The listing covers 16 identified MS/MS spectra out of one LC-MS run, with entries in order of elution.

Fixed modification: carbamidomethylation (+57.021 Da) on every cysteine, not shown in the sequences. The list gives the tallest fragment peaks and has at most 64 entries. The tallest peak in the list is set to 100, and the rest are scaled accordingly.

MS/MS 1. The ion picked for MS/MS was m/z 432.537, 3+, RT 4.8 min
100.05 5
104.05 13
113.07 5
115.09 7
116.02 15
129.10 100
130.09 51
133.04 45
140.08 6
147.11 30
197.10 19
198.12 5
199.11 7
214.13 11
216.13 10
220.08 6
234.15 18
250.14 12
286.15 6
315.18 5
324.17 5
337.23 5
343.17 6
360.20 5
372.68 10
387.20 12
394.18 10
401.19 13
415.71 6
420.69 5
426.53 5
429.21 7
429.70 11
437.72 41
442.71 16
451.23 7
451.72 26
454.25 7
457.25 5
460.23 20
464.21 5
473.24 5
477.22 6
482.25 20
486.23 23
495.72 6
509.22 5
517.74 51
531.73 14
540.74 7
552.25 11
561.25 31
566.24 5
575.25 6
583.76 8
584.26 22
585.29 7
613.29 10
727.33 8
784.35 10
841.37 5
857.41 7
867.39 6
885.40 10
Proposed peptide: GRERMNGTCSK (0.99)
Measured neutral mass: 1294.589 Da
Peak annotations: 104.05 = M immonium; 129.10 = y1-H2O; 130.09 = y1-NH3; 133.04 = C(cam) immonium; 147.11 = y1; 197.10 = b2-NH3; 214.13 = b2; 216.13 = y2-H2O; 234.15 = y2; 250.14 = b4 2+; 315.18 = a3; 343.17 = b3; 372.68 = b6 2+; 394.18 = y3; 401.19 = b7 2+; 426.53 = precursor-H2O 3+; 442.71 = b8-H2O 2+; 451.72 = b8 2+; 477.22 = y8 2+; 482.25 = b4-NH3; 531.73 = b9 2+; 552.25 = y5; 566.24 = b10-H2O 2+; 575.25 = b10 2+; 613.29 = b5-NH3; 727.33 = b6-NH3; 784.35 = b7-NH3; 885.40 = b8-NH3

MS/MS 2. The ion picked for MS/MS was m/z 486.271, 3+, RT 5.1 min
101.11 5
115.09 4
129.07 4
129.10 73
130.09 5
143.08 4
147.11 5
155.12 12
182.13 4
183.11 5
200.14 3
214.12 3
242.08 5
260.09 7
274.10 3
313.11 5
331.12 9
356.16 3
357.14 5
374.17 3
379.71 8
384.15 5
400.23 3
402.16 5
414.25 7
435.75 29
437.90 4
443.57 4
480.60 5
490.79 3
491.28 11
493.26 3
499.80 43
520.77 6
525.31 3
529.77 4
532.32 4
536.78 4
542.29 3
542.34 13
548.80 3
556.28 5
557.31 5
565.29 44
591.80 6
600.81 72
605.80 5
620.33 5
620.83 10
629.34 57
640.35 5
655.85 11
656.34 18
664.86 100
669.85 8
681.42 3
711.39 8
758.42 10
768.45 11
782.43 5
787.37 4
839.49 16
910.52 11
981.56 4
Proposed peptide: KAGSDAAASRPRAAK (0.99)
Measured neutral mass: 1455.791 Da
Peak annotations: 101.11 = a1; 115.09 = internal AA-CO; 129.07 = internal AG; 129.10 = y1-H2O; 130.09 = y1-NH3; 143.08 = internal AA; 147.11 = y1; 182.13 = b2-H2O; 183.11 = b2-NH3; 200.14 = b2; 214.12 = internal AAA; 242.08 = internal GSD-H2O; 260.09 = internal GSD; 274.10 = internal SDA; 331.12 = internal AGSD; 443.57 = y14 3+; 480.60 = precursor-NH3 3+; 490.79 = y10-H2O 2+; 491.28 = y10-NH3 2+; 499.80 = y10 2+; 525.31 = y5-NH3; 542.34 = y5; 548.80 = y11-NH3 2+; 557.31 = y11 2+; 620.33 = b13 2+; 620.83 = y13-NH3 2+; 629.34 = y13 2+; 655.85 = b14 2+; 656.34 = y14-NH3 2+; 664.86 = y14 2+; 681.42 = y6-NH3; 768.45 = y7-NH3; 839.49 = y8-NH3; 910.52 = y9-NH3; 981.56 = y10-NH3

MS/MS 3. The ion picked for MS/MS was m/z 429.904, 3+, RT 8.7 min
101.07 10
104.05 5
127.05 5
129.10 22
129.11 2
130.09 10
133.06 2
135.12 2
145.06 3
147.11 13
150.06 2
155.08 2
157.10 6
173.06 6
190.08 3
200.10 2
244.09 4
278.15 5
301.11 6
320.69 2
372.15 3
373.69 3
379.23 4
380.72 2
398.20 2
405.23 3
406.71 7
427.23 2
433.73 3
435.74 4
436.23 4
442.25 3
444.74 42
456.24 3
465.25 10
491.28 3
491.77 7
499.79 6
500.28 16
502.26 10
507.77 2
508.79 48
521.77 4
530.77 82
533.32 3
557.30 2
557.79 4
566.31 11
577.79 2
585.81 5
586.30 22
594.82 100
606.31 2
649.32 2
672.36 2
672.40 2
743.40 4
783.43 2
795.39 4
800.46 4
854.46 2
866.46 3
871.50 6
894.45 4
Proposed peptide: VGDQAQRRVMK (0.99)
Measured neutral mass: 1286.690 Da
Peak annotations: 101.07 = Q immonium; 104.05 = M immonium; 129.10 = a2; 130.09 = y1-NH3; 145.06 = internal GD-CO; 147.11 = y1; 157.10 = b2; 173.06 = internal GD; 200.10 = internal QA; 244.09 = internal DQ; 278.15 = y2; 301.11 = internal GDQ; 372.15 = internal GDQA; 456.24 = b8 2+; 500.28 = y8-NH3 2+; 508.79 = y8 2+; 533.32 = y4; 557.30 = y9-H2O 2+; 557.79 = y9-NH3 2+; 566.31 = y9 2+; 585.81 = y10-H2O 2+; 586.30 = y10-NH3 2+; 594.82 = y10 2+; 672.40 = y5-NH3; 800.46 = y6-NH3; 871.50 = y7-NH3; 894.45 = b8-NH3

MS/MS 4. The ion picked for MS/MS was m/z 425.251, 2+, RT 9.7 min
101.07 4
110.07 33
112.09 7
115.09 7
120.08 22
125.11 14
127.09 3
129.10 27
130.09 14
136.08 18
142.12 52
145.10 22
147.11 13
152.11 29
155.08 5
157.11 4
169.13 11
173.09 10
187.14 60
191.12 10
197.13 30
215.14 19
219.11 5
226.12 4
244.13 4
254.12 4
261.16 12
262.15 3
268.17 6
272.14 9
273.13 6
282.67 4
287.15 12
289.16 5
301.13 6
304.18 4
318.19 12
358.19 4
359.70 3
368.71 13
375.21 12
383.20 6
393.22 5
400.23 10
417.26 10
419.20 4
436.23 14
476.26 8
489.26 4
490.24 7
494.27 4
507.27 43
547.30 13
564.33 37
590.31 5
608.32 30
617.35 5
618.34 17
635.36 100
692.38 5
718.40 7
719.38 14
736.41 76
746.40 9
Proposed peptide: LTAFRNK (0.99)
Measured neutral mass: 848.487 Da
Peak annotations: 112.09 = R-NH3 immonium; 120.08 = F immonium; 129.10 = y1-H2O; 130.09 = y1-NH3; 145.10 = internal TA-CO; 147.11 = y1; 155.08 = internal TA-H2O; 173.09 = internal TA; 187.14 = a2; 191.12 = internal AF-CO; 197.13 = b2-H2O; 215.14 = b2; 219.11 = internal AF; 244.13 = y2-NH3; 261.16 = y2; 268.17 = b3-H2O; 282.67 = y4 2+; 304.18 = internal FR; 318.19 = y5 2+; 359.70 = y6-H2O 2+; 368.71 = y6 2+; 375.21 = internal AFR; 400.23 = y3-NH3; 417.26 = y3; 476.26 = internal TAFR; 489.26 = internal AFRN; 547.30 = y4-NH3; 564.33 = y4; 618.34 = y5-NH3; 635.36 = y5; 718.40 = y6-H2O; 719.38 = y6-NH3; 736.41 = y6

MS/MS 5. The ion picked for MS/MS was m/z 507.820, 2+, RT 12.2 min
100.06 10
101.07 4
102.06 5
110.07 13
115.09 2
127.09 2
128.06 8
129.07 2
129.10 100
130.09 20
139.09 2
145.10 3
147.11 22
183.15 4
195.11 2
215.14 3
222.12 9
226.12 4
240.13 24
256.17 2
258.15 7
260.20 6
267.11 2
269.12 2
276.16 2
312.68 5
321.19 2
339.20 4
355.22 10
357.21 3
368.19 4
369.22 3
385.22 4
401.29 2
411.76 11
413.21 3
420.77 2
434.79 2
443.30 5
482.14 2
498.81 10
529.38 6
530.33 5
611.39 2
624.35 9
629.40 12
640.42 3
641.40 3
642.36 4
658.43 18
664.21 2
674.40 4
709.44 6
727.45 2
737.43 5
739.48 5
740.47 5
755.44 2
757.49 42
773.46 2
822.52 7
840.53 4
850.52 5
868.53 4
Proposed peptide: EKVERILK (0.99)
Measured neutral mass: 1013.625 Da
Peak annotations: 102.06 = a1; 129.10 = y1-H2O; 130.09 = y1-NH3; 147.11 = y1; 240.13 = b2-H2O; 258.15 = b2; 260.20 = y2; 312.68 = b5-H2O 2+; 339.20 = b3-H2O; 357.21 = b3; 369.22 = b6-H2O 2+; 385.22 = internal VER; 434.79 = y7-NH3 2+; 443.30 = y7 2+; 498.81 = precursor-H2O 2+; 529.38 = y4; 624.35 = b5-H2O; 640.42 = y5-H2O; 641.40 = y5-NH3; 642.36 = b5; 658.43 = y5; 727.45 = a6; 737.43 = b6-H2O; 739.48 = y6-H2O; 740.47 = y6-NH3; 755.44 = b6; 757.49 = y6; 840.53 = a7; 850.52 = b7-H2O; 868.53 = b7

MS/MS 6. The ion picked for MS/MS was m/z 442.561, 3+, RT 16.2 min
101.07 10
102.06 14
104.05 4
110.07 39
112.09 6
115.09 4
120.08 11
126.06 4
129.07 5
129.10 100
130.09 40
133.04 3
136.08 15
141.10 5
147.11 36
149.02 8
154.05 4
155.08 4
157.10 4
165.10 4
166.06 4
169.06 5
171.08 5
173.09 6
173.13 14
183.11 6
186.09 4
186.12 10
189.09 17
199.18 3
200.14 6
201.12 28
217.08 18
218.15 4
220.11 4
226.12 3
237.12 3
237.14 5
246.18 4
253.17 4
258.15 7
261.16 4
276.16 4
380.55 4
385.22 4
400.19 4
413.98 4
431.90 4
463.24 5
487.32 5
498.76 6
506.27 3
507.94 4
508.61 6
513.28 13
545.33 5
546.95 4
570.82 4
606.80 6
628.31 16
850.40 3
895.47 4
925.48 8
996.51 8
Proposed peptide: LSEATQRYTEK (0.99)
Measured neutral mass: 1324.661 Da
Peak annotations: 101.07 = Q immonium; 102.06 = E immonium; 112.09 = R-NH3 immonium; 129.10 = y1-H2O; 130.09 = y1-NH3; 136.08 = Y immonium; 147.11 = y1; 173.13 = a2; 183.11 = b2-H2O; 201.12 = b2; 258.15 = y2-H2O; 276.16 = y2; 463.24 = y7 2+; 498.76 = y8 2+; 606.80 = y10 2+; 925.48 = y7; 996.51 = y8

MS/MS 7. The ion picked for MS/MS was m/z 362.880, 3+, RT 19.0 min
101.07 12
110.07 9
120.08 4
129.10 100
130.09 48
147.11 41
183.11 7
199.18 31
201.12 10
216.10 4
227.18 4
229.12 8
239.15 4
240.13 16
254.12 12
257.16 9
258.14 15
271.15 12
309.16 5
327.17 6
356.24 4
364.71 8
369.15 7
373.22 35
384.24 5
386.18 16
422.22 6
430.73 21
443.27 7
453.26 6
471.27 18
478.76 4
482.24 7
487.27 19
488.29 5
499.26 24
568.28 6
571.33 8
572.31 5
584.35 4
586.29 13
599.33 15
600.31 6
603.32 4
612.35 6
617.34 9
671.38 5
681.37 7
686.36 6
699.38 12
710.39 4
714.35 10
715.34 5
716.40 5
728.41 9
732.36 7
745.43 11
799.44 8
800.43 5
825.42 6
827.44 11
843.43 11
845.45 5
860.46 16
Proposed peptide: ILDNRISQK (0.99)
Measured neutral mass: 1085.618 Da
Peak annotations: 101.07 = Q immonium; 129.10 = y1-H2O; 130.09 = y1-NH3; 147.11 = y1; 199.18 = a2; 227.18 = b2; 257.16 = y2-H2O; 258.14 = y2-NH3; 364.71 = y6-NH3 2+; 373.22 = y6 2+; 384.24 = internal NRI; 386.18 = internal DNR; 422.22 = y7-NH3 2+; 430.73 = y7 2+; 471.27 = internal NRIS; 478.76 = y8-NH3 2+; 487.27 = y8 2+; 499.26 = internal LDNR; 584.35 = a5; 612.35 = b5; 728.41 = y6-NH3; 745.43 = y6; 843.43 = y7-NH3; 860.46 = y7

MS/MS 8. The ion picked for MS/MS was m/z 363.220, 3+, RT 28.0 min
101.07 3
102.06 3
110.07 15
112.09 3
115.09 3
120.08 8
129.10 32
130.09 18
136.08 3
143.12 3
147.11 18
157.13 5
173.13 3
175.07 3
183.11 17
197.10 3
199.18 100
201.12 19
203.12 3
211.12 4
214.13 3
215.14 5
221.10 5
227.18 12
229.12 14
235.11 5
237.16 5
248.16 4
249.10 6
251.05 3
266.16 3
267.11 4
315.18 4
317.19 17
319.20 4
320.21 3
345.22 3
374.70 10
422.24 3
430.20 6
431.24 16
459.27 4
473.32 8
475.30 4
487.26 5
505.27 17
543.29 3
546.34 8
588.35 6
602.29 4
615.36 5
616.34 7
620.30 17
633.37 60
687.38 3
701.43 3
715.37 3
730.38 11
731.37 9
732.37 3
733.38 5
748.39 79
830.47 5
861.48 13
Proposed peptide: LILDSARATK (0.99)
Measured neutral mass: 1086.638 Da
Peak annotations: 112.09 = R-NH3 immonium; 129.10 = y1-H2O; 130.09 = y1-NH3; 147.11 = y1; 199.18 = a2; 201.12 = internal LD-CO; 227.18 = b2; 229.12 = internal LD; 248.16 = y2; 315.18 = internal SAR; 317.19 = y6 2+; 319.20 = y3; 374.70 = y7 2+; 422.24 = y8-H2O 2+; 430.20 = internal DSAR; 431.24 = y8 2+; 475.30 = y4; 546.34 = y5; 615.36 = y6-H2O; 616.34 = y6-NH3; 633.37 = y6; 730.38 = y7-H2O; 731.37 = y7-NH3; 748.39 = y7; 861.48 = y8

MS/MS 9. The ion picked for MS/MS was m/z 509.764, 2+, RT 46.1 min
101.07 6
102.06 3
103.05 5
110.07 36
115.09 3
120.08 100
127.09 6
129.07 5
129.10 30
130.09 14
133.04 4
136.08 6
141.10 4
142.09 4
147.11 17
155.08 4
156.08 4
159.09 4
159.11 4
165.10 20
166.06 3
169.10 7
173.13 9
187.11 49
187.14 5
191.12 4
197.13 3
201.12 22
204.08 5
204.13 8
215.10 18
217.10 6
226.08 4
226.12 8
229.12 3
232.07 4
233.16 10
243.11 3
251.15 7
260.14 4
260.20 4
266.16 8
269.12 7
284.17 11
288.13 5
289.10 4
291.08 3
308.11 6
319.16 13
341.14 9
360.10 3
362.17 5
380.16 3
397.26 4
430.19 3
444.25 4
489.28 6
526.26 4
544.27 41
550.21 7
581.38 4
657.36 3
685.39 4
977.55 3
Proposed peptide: DVFIPQDGK (0.99)
Measured neutral mass: 1017.513 Da
Peak annotations: 101.07 = Q immonium; 120.08 = F immonium; 129.10 = y1-H2O; 130.09 = y1-NH3; 147.11 = y1; 187.11 = a2; 204.13 = y2; 215.10 = b2; 226.12 = internal PQ; 319.16 = y3; 341.14 = internal PQD; 362.17 = b3; 430.19 = y4-NH3; 526.26 = y5-H2O; 544.27 = y5; 657.36 = y6

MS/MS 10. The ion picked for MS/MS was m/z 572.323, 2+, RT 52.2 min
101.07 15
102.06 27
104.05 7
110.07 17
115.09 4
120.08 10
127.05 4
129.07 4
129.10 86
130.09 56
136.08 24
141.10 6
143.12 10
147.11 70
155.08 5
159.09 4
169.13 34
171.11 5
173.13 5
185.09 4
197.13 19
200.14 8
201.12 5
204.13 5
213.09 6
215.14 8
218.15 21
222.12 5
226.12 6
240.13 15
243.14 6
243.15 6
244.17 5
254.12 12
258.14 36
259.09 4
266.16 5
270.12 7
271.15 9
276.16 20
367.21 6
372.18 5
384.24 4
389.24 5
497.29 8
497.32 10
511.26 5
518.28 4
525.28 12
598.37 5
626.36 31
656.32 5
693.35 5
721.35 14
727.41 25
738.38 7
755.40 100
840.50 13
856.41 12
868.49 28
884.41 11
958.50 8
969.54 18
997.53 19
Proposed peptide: NRILEEIEK (0.99)
Measured neutral mass: 1142.631 Da
Peak annotations: 102.06 = E immonium; 129.10 = y1-H2O; 130.09 = y1-NH3; 147.11 = y1; 215.14 = internal LE-CO; 243.14 = internal LE; 254.12 = b2-NH3; 258.14 = y2-H2O; 259.09 = internal EE; 271.15 = b2; 276.16 = y2; 367.21 = b3-NH3; 372.18 = internal LEE; 384.24 = b3; 389.24 = y3; 497.32 = b4; 518.28 = y4; 598.37 = a5; 626.36 = b5; 727.41 = a6; 738.38 = b6-NH3; 755.40 = b6; 840.50 = a7; 868.49 = b7; 969.54 = a8; 997.53 = b8

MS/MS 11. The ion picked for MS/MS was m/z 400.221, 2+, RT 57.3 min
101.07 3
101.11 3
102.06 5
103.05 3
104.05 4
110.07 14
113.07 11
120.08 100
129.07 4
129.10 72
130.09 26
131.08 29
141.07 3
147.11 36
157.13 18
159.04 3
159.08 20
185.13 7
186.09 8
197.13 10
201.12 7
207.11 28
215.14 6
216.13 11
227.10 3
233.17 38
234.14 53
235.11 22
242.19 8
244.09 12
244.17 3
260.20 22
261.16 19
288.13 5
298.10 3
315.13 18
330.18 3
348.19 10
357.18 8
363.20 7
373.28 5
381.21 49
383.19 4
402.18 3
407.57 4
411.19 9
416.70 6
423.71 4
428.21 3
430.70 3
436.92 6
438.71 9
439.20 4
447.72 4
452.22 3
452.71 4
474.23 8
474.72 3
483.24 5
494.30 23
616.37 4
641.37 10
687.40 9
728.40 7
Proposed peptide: ASFIFSK (0.99)
Measured neutral mass: 798.427 Da
Peak annotations: 101.11 = K immonium; 120.08 = F immonium; 129.10 = y1-H2O; 130.09 = y1-NH3; 131.08 = a2; 141.07 = b2-H2O; 147.11 = y1; 159.08 = b2; 207.11 = internal SF-CO; 216.13 = y2-H2O; 233.17 = internal FI-CO; 234.14 = y2; 235.11 = internal SF; 261.16 = internal FI; 288.13 = b3-H2O; 330.18 = internal SFI-H2O; 348.19 = internal SFI; 363.20 = y3-H2O; 381.21 = y3; 494.30 = y4; 641.37 = y5; 728.40 = y6

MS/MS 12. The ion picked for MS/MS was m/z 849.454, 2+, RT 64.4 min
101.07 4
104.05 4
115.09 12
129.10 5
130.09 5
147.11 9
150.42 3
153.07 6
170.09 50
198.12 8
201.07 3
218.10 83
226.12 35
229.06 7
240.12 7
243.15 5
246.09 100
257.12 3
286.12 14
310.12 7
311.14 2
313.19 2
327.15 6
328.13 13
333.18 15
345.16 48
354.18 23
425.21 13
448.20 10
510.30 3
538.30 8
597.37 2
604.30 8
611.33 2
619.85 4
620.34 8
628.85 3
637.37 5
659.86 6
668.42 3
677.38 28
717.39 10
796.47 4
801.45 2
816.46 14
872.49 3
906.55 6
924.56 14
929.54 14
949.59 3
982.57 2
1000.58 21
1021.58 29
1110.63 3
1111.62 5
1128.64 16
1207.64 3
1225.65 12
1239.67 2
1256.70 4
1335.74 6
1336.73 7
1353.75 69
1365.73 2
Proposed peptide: NMVPQQALVIRDGEK (0.99)
Measured neutral mass: 1696.893 Da
Peak annotations: 101.07 = Q immonium; 104.05 = M immonium; 129.10 = y1-H2O; 130.09 = y1-NH3; 147.11 = y1; 198.12 = internal PQ-CO; 218.10 = a2; 226.12 = internal PQ; 229.06 = b2-NH3; 246.09 = b2; 257.12 = internal QQ; 313.19 = internal QAL; 327.15 = b3-H2O; 328.13 = b3-NH3; 333.18 = y3; 345.16 = b3; 354.18 = internal PQQ; 425.21 = internal PQQA; 448.20 = y4; 538.30 = internal PQQAL; 604.30 = y5; 619.85 = y11-H2O 2+; 620.34 = y11-NH3 2+; 628.85 = y11 2+; 637.37 = internal PQQALV; 677.38 = y12 2+; 717.39 = y6; 816.46 = y7; 929.54 = y8; 982.57 = y9-H2O; 1000.58 = y9; 1110.63 = y10-H2O; 1111.62 = y10-NH3; 1128.64 = y10; 1239.67 = y11-NH3; 1256.70 = y11; 1335.74 = y12-H2O; 1336.73 = y12-NH3; 1353.75 = y12; 1365.73 = b12

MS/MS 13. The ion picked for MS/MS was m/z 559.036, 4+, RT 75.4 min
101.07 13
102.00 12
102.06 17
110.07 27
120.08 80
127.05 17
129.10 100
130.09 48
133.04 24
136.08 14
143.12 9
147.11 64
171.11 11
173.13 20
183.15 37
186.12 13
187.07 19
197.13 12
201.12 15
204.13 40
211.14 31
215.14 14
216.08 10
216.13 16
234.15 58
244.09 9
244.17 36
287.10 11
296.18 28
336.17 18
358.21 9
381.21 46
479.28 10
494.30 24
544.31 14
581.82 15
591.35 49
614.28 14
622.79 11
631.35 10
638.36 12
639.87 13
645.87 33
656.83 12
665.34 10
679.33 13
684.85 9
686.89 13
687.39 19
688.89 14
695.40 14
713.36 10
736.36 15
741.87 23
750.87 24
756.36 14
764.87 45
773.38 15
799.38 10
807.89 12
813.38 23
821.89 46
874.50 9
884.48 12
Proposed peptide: CGAENIRRAESLNGNPLFSK (0.90)
Measured neutral mass: 2232.115 Da
Peak annotations: 102.06 = E immonium; 120.08 = F immonium; 129.10 = y1-H2O; 130.09 = y1-NH3; 133.04 = a1; 147.11 = y1; 173.13 = internal SL-CO; 183.15 = internal PL-CO; 201.12 = internal SL; 211.14 = internal PL; 216.13 = y2-H2O; 234.15 = y2; 244.09 = internal EN; 296.18 = y5 2+; 358.21 = internal PLF; 381.21 = y3; 494.30 = y4; 591.35 = y5; 614.28 = b11-NH3 2+; 622.79 = b11 2+; 679.33 = b12 2+; 687.39 = y6-H2O; 736.36 = b13 2+; 756.36 = b14-NH3 2+; 764.87 = b14 2+; 813.38 = b15-NH3 2+; 821.89 = b15 2+

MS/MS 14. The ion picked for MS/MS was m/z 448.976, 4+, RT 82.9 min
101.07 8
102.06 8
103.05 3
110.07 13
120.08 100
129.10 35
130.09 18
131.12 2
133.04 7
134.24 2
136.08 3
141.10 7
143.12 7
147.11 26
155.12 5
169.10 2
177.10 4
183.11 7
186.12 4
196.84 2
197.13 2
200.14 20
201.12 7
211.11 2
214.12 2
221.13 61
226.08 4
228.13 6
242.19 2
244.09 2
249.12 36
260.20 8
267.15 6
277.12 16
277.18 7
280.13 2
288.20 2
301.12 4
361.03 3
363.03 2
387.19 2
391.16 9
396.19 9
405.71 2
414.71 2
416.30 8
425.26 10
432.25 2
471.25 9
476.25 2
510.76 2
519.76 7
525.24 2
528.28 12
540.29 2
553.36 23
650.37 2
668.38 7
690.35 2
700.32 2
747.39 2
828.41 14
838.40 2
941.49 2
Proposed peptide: TFFENVNLCDHRLK (0.99)
Measured neutral mass: 1791.875 Da
Peak annotations: 102.06 = E immonium; 110.07 = H immonium; 120.08 = F immonium; 129.10 = y1-H2O; 130.09 = y1-NH3; 133.04 = C(cam) immonium; 147.11 = y1; 186.12 = internal NV-CO; 200.14 = y3-NH3 2+; 214.12 = internal NV; 221.13 = a2; 226.08 = internal EN-H2O; 228.13 = internal NL; 242.19 = y2-H2O; 244.09 = internal EN; 249.12 = b2; 260.20 = y2; 277.12 = internal FE; 277.18 = y4 2+; 391.16 = internal FEN; 396.19 = b3; 405.71 = y6-H2O 2+; 414.71 = y6 2+; 416.30 = y3; 471.25 = y7 2+; 519.76 = y8-NH3 2+; 525.24 = b4; 528.28 = y8 2+; 553.36 = y4; 650.37 = y5-H2O; 668.38 = y5; 690.35 = y11-H2O 2+; 828.41 = y6

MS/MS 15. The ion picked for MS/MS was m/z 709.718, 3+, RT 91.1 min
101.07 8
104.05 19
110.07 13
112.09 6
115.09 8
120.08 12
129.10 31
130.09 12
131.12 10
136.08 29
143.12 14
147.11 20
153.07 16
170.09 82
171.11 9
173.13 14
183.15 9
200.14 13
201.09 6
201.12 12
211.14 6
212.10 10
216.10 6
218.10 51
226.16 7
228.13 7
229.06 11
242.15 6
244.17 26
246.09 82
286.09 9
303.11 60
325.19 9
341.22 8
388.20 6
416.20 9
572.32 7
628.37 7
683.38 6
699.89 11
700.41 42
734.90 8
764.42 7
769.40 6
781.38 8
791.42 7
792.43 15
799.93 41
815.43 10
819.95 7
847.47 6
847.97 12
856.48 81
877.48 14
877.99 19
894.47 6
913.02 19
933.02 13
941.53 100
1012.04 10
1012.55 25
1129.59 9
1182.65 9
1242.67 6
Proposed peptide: NMGIIAERIGGTVDNSVRPK (0.99)
Measured neutral mass: 2126.132 Da
Peak annotations: 104.05 = M immonium; 112.09 = R-NH3 immonium; 129.10 = y1-H2O; 130.09 = y1-NH3; 143.12 = internal GI-CO; 147.11 = y1; 171.11 = internal GI; 173.13 = internal TV-CO; 201.09 = internal AE; 201.12 = internal TV; 216.10 = internal GGT; 218.10 = a2; 226.16 = y2-H2O; 228.13 = internal IGG; 229.06 = b2-NH3; 244.17 = y2; 246.09 = b2; 286.09 = b3-NH3; 303.11 = b3; 388.20 = a4; 416.20 = b4; 683.38 = y6-NH3; 699.89 = y13 2+; 700.41 = y6; 764.42 = y14 2+; 791.42 = y15-NH3 2+; 799.93 = y15 2+; 815.43 = y7; 847.47 = y16-H2O 2+; 847.97 = y16-NH3 2+; 856.48 = y16 2+; 913.02 = y17 2+; 933.02 = y18-NH3 2+; 941.53 = y18 2+; 1129.59 = y11; 1242.67 = y12

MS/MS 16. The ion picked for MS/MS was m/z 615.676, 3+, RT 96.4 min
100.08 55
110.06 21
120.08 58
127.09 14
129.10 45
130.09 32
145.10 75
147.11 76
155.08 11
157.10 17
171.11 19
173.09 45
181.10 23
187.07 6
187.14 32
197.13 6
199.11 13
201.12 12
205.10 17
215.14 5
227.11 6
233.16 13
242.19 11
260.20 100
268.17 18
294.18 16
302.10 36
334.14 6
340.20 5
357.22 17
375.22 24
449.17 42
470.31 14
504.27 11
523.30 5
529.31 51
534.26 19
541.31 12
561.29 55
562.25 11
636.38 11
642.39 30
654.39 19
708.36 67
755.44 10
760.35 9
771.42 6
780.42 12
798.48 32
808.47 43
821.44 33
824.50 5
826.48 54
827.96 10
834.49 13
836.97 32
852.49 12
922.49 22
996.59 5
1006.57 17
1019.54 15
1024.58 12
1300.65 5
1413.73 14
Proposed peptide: ATLSRIPSPTLFGEDIK (0.99)
Measured neutral mass: 1844.006 Da
Peak annotations: 120.08 = F immonium; 129.10 = y1-H2O; 130.09 = y1-NH3; 145.10 = a2; 147.11 = y1; 155.08 = b2-H2O; 171.11 = internal PT-CO; 173.09 = b2; 181.10 = internal PT-H2O; 187.07 = internal GE; 187.14 = internal TL-CO; 197.13 = internal TL-H2O; 199.11 = internal PT; 201.12 = internal LS; 205.10 = internal FG; 215.14 = internal TL; 242.19 = y2-H2O; 260.20 = y2; 268.17 = b3-H2O; 302.10 = internal GED; 334.14 = internal FGE; 357.22 = internal LSR; 375.22 = y3; 449.17 = internal FGED; 470.31 = internal LSRI; 504.27 = y4; 529.31 = b5; 561.29 = y5; 642.39 = b6; 708.36 = y6; 771.42 = y14-H2O 2+; 780.42 = y14 2+; 798.48 = a8; 808.47 = b8-H2O; 821.44 = y7; 826.48 = b8; 827.96 = y15-H2O 2+; 836.97 = y15 2+; 922.49 = y8; 996.59 = a10; 1006.57 = b10-H2O; 1019.54 = y9; 1024.58 = b10

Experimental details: The specimen is from Mus musculus. Conditions of this sample: fraction: SAX fraction pH 11. Proteins were subjected to digestion with trypsin. Precursors were fragmented using HCD.